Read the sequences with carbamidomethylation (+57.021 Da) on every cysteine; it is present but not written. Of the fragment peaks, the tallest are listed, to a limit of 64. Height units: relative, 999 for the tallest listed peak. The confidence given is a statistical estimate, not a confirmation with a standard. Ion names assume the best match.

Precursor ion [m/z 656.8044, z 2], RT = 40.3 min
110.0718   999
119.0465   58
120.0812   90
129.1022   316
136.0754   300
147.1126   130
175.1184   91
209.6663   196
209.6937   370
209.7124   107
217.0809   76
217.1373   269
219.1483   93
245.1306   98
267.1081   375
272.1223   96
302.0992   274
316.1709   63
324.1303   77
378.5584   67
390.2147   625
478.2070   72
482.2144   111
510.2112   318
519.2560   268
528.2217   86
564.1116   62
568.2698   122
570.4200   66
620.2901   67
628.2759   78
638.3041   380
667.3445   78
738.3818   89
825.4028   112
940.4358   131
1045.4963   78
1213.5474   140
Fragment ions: y1 at 175.12, y4 at 568.27, y5 at 667.34, y6 at 738.38, y7 at 825.40, y8 at 940.44, y11 at 1213.55, b3 at 272.12, a2 at 129.10, immonium Y at 136.08
Putative peptide: VGDTDSAVETYR (prob. 99%)
Formula: C54H85N15O23 | Calculated mass: 1311.5943 Da | Precursor error: -0.0 ppm | Intensity explained: 21% | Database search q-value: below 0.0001 | Order not shown by the fragments: G2-D3, E9-Y11

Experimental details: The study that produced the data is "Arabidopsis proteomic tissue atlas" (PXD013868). Species of origin: Arabidopsis thaliana. Recorded for this sample: strain: Columbia-0; genotype: wild type. Proteolytic enzyme: trypsin. Mass spectrometer: Q Exactive HF. Fragmentation method: HCD.